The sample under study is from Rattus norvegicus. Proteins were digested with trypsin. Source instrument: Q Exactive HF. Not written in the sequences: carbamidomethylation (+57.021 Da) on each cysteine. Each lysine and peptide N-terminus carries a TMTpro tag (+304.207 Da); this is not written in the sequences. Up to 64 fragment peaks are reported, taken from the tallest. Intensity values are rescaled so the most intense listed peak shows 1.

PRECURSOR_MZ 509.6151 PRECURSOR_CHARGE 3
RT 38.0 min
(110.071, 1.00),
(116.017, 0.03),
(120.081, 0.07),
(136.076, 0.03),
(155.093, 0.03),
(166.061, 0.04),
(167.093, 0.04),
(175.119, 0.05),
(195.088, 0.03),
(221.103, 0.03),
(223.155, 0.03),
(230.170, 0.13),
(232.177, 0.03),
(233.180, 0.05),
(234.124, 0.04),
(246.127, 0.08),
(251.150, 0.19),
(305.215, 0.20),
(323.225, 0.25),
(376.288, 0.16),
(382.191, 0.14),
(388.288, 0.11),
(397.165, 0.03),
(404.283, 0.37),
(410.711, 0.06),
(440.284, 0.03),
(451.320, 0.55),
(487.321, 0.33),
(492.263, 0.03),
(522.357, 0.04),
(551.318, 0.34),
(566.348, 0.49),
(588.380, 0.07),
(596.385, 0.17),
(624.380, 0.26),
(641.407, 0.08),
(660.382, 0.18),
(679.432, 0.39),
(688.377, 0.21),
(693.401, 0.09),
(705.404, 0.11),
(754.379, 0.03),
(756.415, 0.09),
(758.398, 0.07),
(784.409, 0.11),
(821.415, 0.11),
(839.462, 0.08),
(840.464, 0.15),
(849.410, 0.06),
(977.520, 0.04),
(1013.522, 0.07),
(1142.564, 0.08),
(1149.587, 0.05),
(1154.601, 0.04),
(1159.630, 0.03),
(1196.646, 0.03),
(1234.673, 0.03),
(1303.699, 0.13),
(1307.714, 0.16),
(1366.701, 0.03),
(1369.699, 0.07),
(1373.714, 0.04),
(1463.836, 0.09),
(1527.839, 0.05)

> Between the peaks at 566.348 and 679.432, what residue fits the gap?
Here the gap is 113.084, a match for leucine or isoleucine (L/I) with its residue mass of 113.084.

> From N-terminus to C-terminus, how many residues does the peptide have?
Residues: 7.

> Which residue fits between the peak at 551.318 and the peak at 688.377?
For a gap of 137.059, the match is histidine (H), with residue mass 137.059.

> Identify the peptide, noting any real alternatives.
VM[Oxidation]HCLDK (high)

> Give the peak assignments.
y1 (451.32), y2 (566.35), y3 (679.43), y4 (839.46), b1 (404.28), b2 (551.32), b3 (688.38), b2-CH4SO (487.32), b3-CH4SO (624.38), b4-CH4SO (784.41), a1 (376.29), a3 (660.38), immonium H (110.07), cleaved tag (305.22)

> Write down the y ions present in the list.
y1, y2, y3 and y4.

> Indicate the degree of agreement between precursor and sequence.
The mass error is -0.5 ppm, as the calculated m/z is 509.6153.